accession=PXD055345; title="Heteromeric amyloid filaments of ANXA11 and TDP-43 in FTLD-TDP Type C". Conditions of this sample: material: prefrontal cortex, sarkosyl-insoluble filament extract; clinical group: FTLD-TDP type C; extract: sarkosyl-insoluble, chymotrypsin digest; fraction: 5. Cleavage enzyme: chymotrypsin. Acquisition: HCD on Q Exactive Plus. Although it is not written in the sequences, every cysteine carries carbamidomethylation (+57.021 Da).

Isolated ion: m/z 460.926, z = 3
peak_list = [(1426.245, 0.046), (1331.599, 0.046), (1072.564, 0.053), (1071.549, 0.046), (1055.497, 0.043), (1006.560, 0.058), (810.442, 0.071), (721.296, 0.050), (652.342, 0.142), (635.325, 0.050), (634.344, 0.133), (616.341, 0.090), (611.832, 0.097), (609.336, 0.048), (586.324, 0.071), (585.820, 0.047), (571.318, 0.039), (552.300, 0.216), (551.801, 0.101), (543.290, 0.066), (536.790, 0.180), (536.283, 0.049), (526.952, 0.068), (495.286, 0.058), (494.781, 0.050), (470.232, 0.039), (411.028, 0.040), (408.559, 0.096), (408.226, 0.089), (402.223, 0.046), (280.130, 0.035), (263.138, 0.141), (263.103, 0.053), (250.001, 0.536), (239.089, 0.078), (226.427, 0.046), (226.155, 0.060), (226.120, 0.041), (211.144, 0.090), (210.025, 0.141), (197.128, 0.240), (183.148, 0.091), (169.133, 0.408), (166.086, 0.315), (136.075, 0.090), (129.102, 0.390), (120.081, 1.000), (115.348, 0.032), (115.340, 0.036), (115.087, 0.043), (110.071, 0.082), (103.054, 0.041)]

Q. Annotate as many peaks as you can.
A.
y1: 166.086
y2: 280.130
y5: 652.342
y8: 1071.549
y8++: 536.283
y9++: 585.820
y10++: 634.344
b2: 211.144
y2-NH3: 263.103
y5-NH3: 635.325
a2: 183.148
internal PVKQY: 616.341
F immonium: 120.081
Y immonium: 136.075

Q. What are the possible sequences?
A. IPVKQYPKFNF (confidence 0.99)

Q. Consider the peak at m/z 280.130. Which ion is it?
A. At m/z 280.130: y2, corresponding to the last 2 residues (NF), charge 1+.

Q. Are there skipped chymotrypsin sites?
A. Number missed: 1, directly after F9.

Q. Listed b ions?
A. b2.

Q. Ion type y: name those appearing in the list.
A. y1, y2, y5, y8, y9 and y10.